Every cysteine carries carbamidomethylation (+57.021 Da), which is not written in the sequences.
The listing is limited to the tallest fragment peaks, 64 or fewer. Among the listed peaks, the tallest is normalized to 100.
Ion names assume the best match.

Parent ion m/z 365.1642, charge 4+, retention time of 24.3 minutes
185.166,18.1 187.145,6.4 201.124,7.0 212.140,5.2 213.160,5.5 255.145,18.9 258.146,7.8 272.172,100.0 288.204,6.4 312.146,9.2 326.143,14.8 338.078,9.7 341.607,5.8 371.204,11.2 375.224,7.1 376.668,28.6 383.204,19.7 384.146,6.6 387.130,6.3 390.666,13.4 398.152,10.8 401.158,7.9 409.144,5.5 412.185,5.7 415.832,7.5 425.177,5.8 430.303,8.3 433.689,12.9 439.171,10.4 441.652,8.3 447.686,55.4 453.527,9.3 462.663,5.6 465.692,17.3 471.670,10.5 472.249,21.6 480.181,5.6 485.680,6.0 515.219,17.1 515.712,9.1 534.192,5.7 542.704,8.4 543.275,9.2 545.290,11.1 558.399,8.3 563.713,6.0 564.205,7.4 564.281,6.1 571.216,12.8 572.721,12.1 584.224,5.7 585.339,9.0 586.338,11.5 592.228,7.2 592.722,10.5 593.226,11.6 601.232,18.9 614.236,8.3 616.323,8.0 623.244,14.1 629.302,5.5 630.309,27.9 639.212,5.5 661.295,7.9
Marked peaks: 272.172: y2 +PR, 564.281: y4 +YE, 480.181: y7 2+ +NE[+37.9469]N, 572.721: y9 2+ +NA, 623.244: y10 2+ +T, 213.160: b2 +VI, 255.145: y2-NH3, 383.204: y3-H2O, 661.295: y5-NH3, 471.670: y7-NH3 2+, 563.713: y9-H2O 2+, 564.205: y9-NH3 2+, 614.236: y10-H2O 2+, 185.166: a2
Peptide call: VITNANENYEPR and a calcium ion in place of two protons (+37.947 Da), position not fixed by the fragments
Probability: 40%
Also possible: none

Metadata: Proteins were digested with trypsin. For these measurements the instrument was Q Exactive and fragmentation was done by HCD.